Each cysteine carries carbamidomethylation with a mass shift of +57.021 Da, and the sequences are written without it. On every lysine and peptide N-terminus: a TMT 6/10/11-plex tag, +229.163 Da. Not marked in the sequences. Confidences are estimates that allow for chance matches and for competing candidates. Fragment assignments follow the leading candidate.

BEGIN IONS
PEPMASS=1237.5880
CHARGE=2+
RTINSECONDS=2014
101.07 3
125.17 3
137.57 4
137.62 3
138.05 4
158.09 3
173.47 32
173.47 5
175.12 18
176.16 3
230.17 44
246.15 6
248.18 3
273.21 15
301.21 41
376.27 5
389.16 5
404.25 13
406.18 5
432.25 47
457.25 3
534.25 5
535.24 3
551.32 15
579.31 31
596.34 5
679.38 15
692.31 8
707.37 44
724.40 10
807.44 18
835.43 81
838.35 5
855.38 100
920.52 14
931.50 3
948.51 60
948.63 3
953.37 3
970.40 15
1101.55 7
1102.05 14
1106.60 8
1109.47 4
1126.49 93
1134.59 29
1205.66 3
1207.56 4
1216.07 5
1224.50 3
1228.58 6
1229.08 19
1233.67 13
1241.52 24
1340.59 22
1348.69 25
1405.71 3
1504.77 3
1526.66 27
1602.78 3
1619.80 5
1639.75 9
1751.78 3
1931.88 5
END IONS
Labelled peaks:
- y1, 175.12
- y2, 246.15
- y3, 406.18
- y4, 534.25
- y6, 692.31
- y7, 855.38
- y8, 970.40
- y9^2+, 535.24
- y10, 1126.49
- y11, 1241.52
- y12, 1340.59
- y13, 1526.66
- y14, 1639.75
- b1, 301.21
- b2, 432.25
- b3, 579.31
- b4, 707.37
- b5, 835.43
- b6, 948.51
- b7, 1134.59
- b8, 1233.67
- b9, 1348.69
- b10, 1405.71
- b11, 1504.77
- b12, 1619.80
- y1-NH3, 158.09
- y3-NH3, 389.16
- y7-NH3, 838.35
- y8-NH3, 953.37
- y10-NH3, 1109.47
- y11-NH3, 1224.50
- b6-NH3, 931.50
- b12-NH3, 1602.78
- a1, 273.21
- a2, 404.25
- a3, 551.32
- a4, 679.38
- a5, 807.44
- a6, 920.52
- a7, 1106.60
- a8, 1205.66
- precursor-H2O^2+, 1228.58
- precursor-NH3^2+, 1229.08
- immonium Q, 101.07
- whole tag, 230.17
Best match: AMFQQLWVDGVDYGTQCAR (confidence 99%)
Share of listed intensity explained: 88% | Bond coverage: 17 of 18 | Specificity: one end was not made by the enzyme | Residues whose order the peaks leave open: G14-T15

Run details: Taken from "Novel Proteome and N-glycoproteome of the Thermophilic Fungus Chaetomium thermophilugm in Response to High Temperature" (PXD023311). Sample species: Thermochaetoides thermophila. Digestion was done with trypsin. Acquisition: HCD on Q Exactive Plus.